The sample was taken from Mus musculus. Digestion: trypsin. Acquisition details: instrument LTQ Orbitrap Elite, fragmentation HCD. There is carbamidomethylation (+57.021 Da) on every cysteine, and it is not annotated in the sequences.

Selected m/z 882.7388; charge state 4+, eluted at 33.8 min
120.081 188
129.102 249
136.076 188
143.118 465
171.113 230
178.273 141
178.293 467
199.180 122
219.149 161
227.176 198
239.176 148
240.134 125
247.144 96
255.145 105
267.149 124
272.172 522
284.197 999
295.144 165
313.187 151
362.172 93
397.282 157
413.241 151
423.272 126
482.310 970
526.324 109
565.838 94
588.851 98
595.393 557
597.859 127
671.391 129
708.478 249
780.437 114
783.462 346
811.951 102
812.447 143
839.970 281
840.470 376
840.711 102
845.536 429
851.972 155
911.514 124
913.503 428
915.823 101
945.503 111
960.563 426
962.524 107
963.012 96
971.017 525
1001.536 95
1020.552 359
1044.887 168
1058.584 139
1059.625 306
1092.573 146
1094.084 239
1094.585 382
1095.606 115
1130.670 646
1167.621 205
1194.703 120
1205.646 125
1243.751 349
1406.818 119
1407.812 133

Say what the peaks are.
272.17 is y_2, 482.31 is y_4, 595.39 is y_5, 708.48 is y_6, 845.54 is y_7, 423.27 is y_7 2+, 960.56 is y_8, 1059.63 is y_9, 1130.67 is y_10, 565.84 is y_10 2+, 1243.75 is y_11, 1406.82 is y_12, 839.97 is y_15 2+, 913.50 is y_16 2+, 971.02 is y_17 2+, 1020.55 is y_18 2+, 1094.08 is y_19 2+, 1167.62 is y_20 2+, 915.82 is y_24 3+, 1001.54 is y_26 3+, 171.11 is b_2, 284.20 is b_3, 397.28 is b_4, 526.32 is b_5, 783.46 is b_7, 1194.70 is b_11, 597.86 is b_11 2+, 671.39 is b_12 2+, 851.97 is b_15 2+, 255.15 is y_2-NH3, 588.85 is b_11-H2O 2+, 945.50 is b_17-NH3 2+, 143.12 is a_2, 199.18 is internal-II-CO, 219.15 is internal-VF-CO, 227.18 is internal-II, 247.14 is internal-VF, 267.15 is internal-FF-CO, 295.14 is internal-FF, 313.19 is internal-PSK, 362.17 is internal-FVD, 120.08 is Imm-F, 136.08 is Imm-Y, 840.47 is y_15 2+ isotope, 1094.59 is y_19 2+ isotope, 1407.81 is y_12 isotope

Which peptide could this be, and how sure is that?
1. GIIIEKEPSKVFFVDFGNTYIAVDHLLPIPR, probability 99%